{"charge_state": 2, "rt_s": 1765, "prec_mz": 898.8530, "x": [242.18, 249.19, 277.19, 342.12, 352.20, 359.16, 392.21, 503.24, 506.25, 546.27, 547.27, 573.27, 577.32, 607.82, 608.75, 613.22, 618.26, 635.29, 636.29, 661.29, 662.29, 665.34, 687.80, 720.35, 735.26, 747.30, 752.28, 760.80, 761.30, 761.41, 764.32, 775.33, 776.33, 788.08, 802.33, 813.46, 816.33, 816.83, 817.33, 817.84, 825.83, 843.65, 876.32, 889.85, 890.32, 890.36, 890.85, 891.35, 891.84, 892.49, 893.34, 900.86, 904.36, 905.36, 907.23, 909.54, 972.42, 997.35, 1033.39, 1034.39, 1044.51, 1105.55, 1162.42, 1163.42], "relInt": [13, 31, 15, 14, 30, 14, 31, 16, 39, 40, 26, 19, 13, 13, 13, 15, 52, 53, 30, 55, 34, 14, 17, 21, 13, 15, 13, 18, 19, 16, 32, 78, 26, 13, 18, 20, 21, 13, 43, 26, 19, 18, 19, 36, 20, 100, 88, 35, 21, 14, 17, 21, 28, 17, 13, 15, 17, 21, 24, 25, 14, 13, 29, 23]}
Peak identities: y2 at 352.20, y4 at 546.27, y5 at 661.29, y6 at 775.33, y7 at 904.36, y8 at 1033.39, y9 at 1162.42, y12^2 at 760.80, y13^2 at 817.33, b2 at 277.19, b3 at 392.21, b4 at 506.25, b5 at 635.29, b6 at 764.32, b7 at 893.34, b5-17 at 618.26, b6-17 at 747.30, b7-17 at 876.32, a2 at 249.19, prec-18^2 at 889.85, y6 iso1 at 776.33, y7 iso1 at 905.36, y9 iso1 at 1163.42
Assignment: YLDNEEEENDGHWF (99%)
Elemental formula: C79H101N19O30 | Calculated monoisotopic mass: 1795.6962 Da | Error: -2.6 ppm | Protein's organism: Homo sapiens | Order not fixed by the main ion series: G11-H12, W13-F14

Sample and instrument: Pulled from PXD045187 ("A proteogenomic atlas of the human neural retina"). Biological source: Homo sapiens. Conditions of this sample: material: neural retina; clinical group: healthy (no visual impairment). The peptides result from digestion with chymotrypsin. Measured on timsTOF Pro 2. Expect fragment mass errors of up to 0.5 m/z.